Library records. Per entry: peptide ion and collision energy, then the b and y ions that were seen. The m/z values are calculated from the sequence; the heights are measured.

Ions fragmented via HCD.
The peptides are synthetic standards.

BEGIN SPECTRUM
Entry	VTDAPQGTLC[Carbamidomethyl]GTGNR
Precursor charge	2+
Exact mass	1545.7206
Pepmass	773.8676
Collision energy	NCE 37
| MZ | Relative (%) | Ion |
| ---: | ---: | ---: |
| 1447.659 | 2 | y14 |
| 1346.612 | 9 | y13 |
| 1231.585 | 11 | y12 |
| 1160.548 | 100 | y11 |
| 1063.495 | 28 | y10 |
| 935.436 | 74 | y9 |
| 878.415 | 14 | y8 |
| 777.367 | 23 | y7 |
| 664.283 | 29 | y6 |
| 580.777 | 25 | y11++ |
| 532.251 | 2 | y10++ |
| 504.252 | 22 | y5 |
| 447.231 | 3 | y4 |
| 387.187 | 6 | b4 |
| 346.183 | 8 | y3 |
| 316.150 | 33 | b3 |
| 289.162 | 2 | y2 |
| 201.123 | 11 | b2 |
| 175.119 | 8 | y1 |
END SPECTRUM

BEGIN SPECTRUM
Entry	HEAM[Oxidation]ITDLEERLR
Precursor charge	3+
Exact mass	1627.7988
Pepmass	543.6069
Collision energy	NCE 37
| MZ | Relative (%) | Ion |
| ---: | ---: | ---: |
| 1031.548 | 10 | y8 |
| 930.500 | 2 | y7 |
| 815.473 | 8 | y6 |
| 814.340 | 6 | b7 |
| 746.377 | 12 | y12++ |
| 702.389 | 2 | y5 |
| 681.856 | 11 | y11++ |
| 646.337 | 2 | y10++ |
| 572.820 | 22 | y9++ |
| 516.278 | 19 | y8++ |
| 485.181 | 9 | b4 |
| 465.754 | 11 | y7++ |
| 444.304 | 8 | y3 |
| 408.240 | 100 | y6++ |
| 338.146 | 14 | b3 |
| 288.203 | 9 | y2 |
| 287.177 | 38 | y4++ |
| 267.109 | 62 | b2 |
| 222.656 | 12 | y3++ |
| 175.119 | 31 | y1 |
END SPECTRUM

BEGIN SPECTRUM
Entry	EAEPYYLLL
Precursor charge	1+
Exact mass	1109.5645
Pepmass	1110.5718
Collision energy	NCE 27
| MZ | Relative (%) | Ion |
| ---: | ---: | ---: |
| 979.477 | 51 | b8 |
| 910.492 | 9 | y7 |
| 866.393 | 100 | b7 |
| 781.449 | 63 | y6 |
| 753.309 | 58 | b6 |
| 590.246 | 14 | b5 |
| 245.186 | 5 | y2 |
END SPECTRUM

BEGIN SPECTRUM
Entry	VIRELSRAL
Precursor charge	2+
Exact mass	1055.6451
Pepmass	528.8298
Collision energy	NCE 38
| MZ | Relative (%) | Ion |
| ---: | ---: | ---: |
| 844.500 | 4 | y7 |
| 698.420 | 30 | b6 |
| 688.399 | 100 | y6 |
| 611.388 | 27 | b5 |
| 559.356 | 53 | y5 |
| 498.303 | 20 | b4 |
| 479.296 | 19 | y8++ |
| 463.283 | 14 | b8++ |
| 446.272 | 33 | y4 |
| 427.764 | 79 | b7++ |
| 422.754 | 26 | y7++ |
| 369.261 | 26 | b3 |
| 359.240 | 7 | y3 |
| 213.160 | 26 | b2 |
| 203.139 | 27 | y2 |
| 132.102 | 40 | y1 |
END SPECTRUM

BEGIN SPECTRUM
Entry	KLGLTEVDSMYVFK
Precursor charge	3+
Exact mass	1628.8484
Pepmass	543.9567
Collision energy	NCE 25
| MZ | Relative (%) | Ion |
| ---: | ---: | ---: |
| 1237.613 | 2 | b11 |
| 1117.523 | 1 | y9 |
| 1074.550 | 3 | b10 |
| 988.481 | 12 | y8 |
| 943.509 | 9 | b9 |
| 889.412 | 71 | y7 |
| 856.477 | 11 | b8 |
| 774.385 | 38 | y6 |
| 741.451 | 16 | b7 |
| 687.353 | 20 | y5 |
| 642.382 | 100 | b6 |
| 619.310 | 2 | b11++ |
| 556.313 | 41 | y4 |
| 513.340 | 11 | b5 |
| 494.744 | 7 | y8++ |
| 472.258 | 3 | b9++ |
| 428.742 | 3 | b8++ |
| 412.292 | 10 | b4 |
| 393.250 | 12 | y3 |
| 387.696 | 5 | y6++ |
| 371.229 | 2 | b7++ |
| 344.180 | 2 | y5++ |
| 321.695 | 4 | b6++ |
| 299.208 | 1 | b3 |
| 294.181 | 18 | y2 |
| 278.660 | 2 | y4++ |
| 242.186 | 3 | b2 |
| 197.128 | 2 | y3++ |
| 147.113 | 18 | y1 |
END SPECTRUM

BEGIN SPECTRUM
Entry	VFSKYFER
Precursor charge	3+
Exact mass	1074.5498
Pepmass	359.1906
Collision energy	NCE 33
| MZ | Relative (%) | Ion |
| ---: | ---: | ---: |
| 829.420 | 22 | y6 |
| 742.388 | 21 | y5 |
| 614.293 | 100 | y4 |
| 488.748 | 2 | y7++ |
| 451.230 | 32 | y3 |
| 415.214 | 4 | y6++ |
| 371.698 | 7 | y5++ |
| 304.162 | 8 | y2 |
| 247.144 | 5 | b2 |
| 226.119 | 2 | y3++ |
| 175.119 | 89 | y1 |
END SPECTRUM

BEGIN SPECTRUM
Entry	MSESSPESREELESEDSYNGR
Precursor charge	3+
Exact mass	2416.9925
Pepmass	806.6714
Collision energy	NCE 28
| MZ | Relative (%) | Ion |
| ---: | ---: | ---: |
| 1249.500 | 4 | b11 |
| 1169.507 | 5 | y10 |
| 1143.983 | 49 | y20++ |
| 1100.467 | 34 | y19++ |
| 1056.423 | 7 | y9 |
| 1035.946 | 58 | y18++ |
| 992.430 | 36 | y17++ |
| 948.914 | 100 | y16++ |
| 927.380 | 21 | y8 |
| 840.348 | 7 | y7 |
| 835.866 | 18 | y14++ |
| 711.306 | 10 | y6 |
| 625.254 | 5 | b11++ |
| 596.279 | 19 | y5 |
| 509.247 | 4 | y4 |
| 435.154 | 3 | b4 |
| 348.122 | 5 | b3 |
| 346.183 | 3 | y3 |
| 219.080 | 11 | b2 |
| 175.119 | 2 | y1 |
END SPECTRUM

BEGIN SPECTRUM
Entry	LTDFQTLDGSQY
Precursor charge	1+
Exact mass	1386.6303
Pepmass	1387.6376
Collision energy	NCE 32
| MZ | Relative (%) | Ion |
| ---: | ---: | ---: |
| 1078.505 | 2 | b10 |
| 991.473 | 3 | b9 |
| 934.452 | 9 | b8 |
| 911.411 | 3 | y8 |
| 819.425 | 9 | b7 |
| 706.341 | 36 | b6 |
| 682.304 | 8 | y6 |
| 605.293 | 51 | b5 |
| 569.220 | 4 | y5 |
| 477.234 | 38 | b4 |
| 454.193 | 2 | y4 |
| 397.172 | 7 | y3 |
| 330.166 | 100 | b3 |
| 310.140 | 22 | y2 |
| 215.139 | 44 | b2 |
| 182.081 | 2 | y1 |
END SPECTRUM

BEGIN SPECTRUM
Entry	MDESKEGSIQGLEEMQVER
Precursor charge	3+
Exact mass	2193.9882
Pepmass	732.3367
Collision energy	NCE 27
| MZ | Relative (%) | Ion |
| ---: | ---: | ---: |
| 1275.589 | 5 | b12 |
| 1218.578 | 13 | y10 |
| 1162.505 | 20 | b11 |
| 1105.483 | 11 | b10 |
| 1090.520 | 61 | y9 |
| 1033.498 | 30 | y8 |
| 1032.481 | 26 | y18++ |
| 977.424 | 36 | b9 |
| 974.968 | 20 | y17++ |
| 946.424 | 3 | b17++ |
| 920.414 | 100 | y7 |
| 910.446 | 12 | y16++ |
| 866.930 | 5 | y15++ |
| 864.340 | 17 | b8 |
| 791.372 | 70 | y6 |
| 777.308 | 6 | b7 |
| 767.341 | 6 | b14++ |
| 720.287 | 5 | b6 |
| 702.819 | 7 | b13++ |
| 666.335 | 5 | y11++ |
| 662.329 | 49 | y5 |
| 638.298 | 5 | b12++ |
| 609.793 | 10 | y10++ |
| 581.756 | 22 | b11++ |
| 553.245 | 11 | b10++ |
| 531.289 | 34 | y4 |
| 489.216 | 6 | b9++ |
| 463.149 | 5 | b4 |
| 432.674 | 2 | b8++ |
| 403.230 | 20 | y3 |
| 376.117 | 8 | b3 |
| 331.668 | 5 | y5++ |
| 304.162 | 22 | y2 |
| 247.075 | 32 | b2 |
| 175.119 | 19 | y1 |
END SPECTRUM